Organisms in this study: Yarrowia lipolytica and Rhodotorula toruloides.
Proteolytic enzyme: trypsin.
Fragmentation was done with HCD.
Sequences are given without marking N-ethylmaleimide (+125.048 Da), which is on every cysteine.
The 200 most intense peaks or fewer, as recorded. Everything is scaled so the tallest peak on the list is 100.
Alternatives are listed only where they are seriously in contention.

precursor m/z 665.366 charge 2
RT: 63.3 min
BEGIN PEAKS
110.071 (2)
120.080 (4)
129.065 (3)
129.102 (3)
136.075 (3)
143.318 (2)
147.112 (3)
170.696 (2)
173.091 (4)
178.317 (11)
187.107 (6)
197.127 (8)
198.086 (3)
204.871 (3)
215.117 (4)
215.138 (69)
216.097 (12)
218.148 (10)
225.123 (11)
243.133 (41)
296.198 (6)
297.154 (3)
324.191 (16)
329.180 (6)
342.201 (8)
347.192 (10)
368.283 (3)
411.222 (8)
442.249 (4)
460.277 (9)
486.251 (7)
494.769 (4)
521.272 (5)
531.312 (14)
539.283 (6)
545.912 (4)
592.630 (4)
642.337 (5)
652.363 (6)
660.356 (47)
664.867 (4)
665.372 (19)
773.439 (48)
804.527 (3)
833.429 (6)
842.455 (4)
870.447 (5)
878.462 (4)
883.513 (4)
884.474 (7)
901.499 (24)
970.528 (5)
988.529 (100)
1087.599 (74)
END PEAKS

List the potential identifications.
EIVSQIEALEAK
Reliability: 0.99

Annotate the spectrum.
147.11 -> y1; 218.15 -> y2; 347.19 -> y3; 460.28 -> y4; 531.31 -> y5; 660.36 -> y6; 773.44 -> y7; 901.50 -> y8; 988.53 -> y9; 494.77 -> y9 2+; 1087.60 -> y10; 243.13 -> b2; 342.20 -> b3; 870.45 -> b8; 129.10 -> y1-H2O; 329.18 -> y3-H2O; 884.47 -> y8-NH3; 442.25 -> y8-H2O 2+; 970.53 -> y9-H2O; 486.25 -> y9-NH3 2+; 225.12 -> b2-H2O; 324.19 -> b3-H2O; 411.22 -> b4-H2O; 539.28 -> b5-H2O; 652.36 -> b6-H2O; 215.14 -> a2; 842.46 -> a8; 187.11 -> VS internal; 198.09 -> SQ-H2O internal; 216.10 -> SQ internal

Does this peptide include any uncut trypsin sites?
It has none.